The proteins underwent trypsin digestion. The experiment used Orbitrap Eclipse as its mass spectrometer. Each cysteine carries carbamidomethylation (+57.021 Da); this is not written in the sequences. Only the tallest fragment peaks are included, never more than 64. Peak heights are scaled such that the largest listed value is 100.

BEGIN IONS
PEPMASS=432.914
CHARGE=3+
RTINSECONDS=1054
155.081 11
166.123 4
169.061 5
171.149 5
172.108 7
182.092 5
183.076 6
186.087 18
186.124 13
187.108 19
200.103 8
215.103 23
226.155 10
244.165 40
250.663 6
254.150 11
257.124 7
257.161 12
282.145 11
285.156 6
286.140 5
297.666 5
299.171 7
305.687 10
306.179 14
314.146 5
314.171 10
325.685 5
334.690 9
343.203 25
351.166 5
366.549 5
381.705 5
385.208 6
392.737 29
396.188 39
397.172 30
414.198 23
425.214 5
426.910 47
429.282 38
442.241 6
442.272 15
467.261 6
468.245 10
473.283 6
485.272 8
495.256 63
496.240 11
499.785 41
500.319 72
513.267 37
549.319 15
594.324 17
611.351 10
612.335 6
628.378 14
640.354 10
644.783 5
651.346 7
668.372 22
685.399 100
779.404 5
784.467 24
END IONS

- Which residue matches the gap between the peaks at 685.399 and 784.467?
  A difference of 99.068 is observed; it matches valine (V), residue mass 99.068.

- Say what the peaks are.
  a2 (172.108), b2-H2O (182.092), b2-NH3 (183.076), internal GQ (186.087), internal GK (186.124), internal VD-CO (187.108), b2 (200.103), internal VD (215.103), y2-H2O (226.155), y2 (244.165), y5++ (250.663), internal GQA (257.124), internal AGK (257.161), b3-NH3 (282.145), internal VGQ (285.156), internal AVD (286.140), b3 (299.171), y6-NH3++ (306.179), internal GQAG (314.146), internal VDV (314.171), y7-NH3++ (334.690), y7++ (343.203), y11+++ (366.549), internal AVDV (385.208), y8++ (392.737), b4-H2O (396.188), b4-NH3 (397.172), b4 (414.198), precursor-H2O+++ (426.910), y4 (429.282), y9++ (442.272), a5 (485.272), b5-H2O (495.256), b5-NH3 (496.240), y10++ (499.785), y5 (500.319), b5 (513.267), y11++ (549.319), b6-H2O (594.324), y6-NH3 (611.351), b6 (612.335), y6 (628.378), b7-H2O (651.346), y7-NH3 (668.372), y7 (685.399), b8-H2O (779.404), y8 (784.467)

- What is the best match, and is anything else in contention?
  QAVDVVGQAGKPK - 0.99